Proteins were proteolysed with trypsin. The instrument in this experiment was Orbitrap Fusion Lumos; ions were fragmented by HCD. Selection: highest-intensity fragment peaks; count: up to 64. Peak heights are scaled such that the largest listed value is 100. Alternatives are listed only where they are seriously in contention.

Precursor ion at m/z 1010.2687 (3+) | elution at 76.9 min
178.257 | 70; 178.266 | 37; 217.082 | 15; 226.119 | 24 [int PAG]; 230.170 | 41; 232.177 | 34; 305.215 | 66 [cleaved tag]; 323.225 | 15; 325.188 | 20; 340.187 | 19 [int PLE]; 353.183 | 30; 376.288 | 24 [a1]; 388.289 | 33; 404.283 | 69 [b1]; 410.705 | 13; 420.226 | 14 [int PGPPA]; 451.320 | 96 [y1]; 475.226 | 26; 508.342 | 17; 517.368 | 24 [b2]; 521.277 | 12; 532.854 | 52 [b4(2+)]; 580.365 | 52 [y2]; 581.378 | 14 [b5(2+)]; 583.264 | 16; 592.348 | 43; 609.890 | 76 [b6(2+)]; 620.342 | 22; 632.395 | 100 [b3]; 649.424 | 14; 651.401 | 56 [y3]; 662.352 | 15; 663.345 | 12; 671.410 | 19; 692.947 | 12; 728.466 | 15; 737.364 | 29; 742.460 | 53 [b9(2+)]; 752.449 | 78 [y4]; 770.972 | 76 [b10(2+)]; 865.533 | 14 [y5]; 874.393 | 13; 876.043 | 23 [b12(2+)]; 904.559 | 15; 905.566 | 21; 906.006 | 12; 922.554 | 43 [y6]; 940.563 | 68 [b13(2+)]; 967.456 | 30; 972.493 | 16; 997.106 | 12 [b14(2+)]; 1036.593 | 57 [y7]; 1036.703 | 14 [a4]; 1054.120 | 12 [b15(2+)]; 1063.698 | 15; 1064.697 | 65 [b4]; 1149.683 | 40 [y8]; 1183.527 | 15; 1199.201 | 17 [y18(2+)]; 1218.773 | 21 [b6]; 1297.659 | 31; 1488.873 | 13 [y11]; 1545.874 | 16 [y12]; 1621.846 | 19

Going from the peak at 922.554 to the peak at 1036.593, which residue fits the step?
The match is asparagine (N): gap 114.039, residue mass 114.043.

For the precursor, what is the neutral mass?
Result 3027.784 Da; calc: (m/z − 1.00728) × 3.

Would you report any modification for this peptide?
Yes, it bears a TMTpro tag on the N-terminus, a TMTpro tag on K4 and a TMTpro tag on K21.

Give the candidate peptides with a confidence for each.
(+304.21)-VLDK(+304.21)PGPPAGPLEINGLTAEK(+304.21)
Estimated probability: 0.99
Next best: n/a

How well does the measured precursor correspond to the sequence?
The theoretical m/z is 1010.2669, which gives an error of +1.7 ppm.

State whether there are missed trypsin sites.
No, none.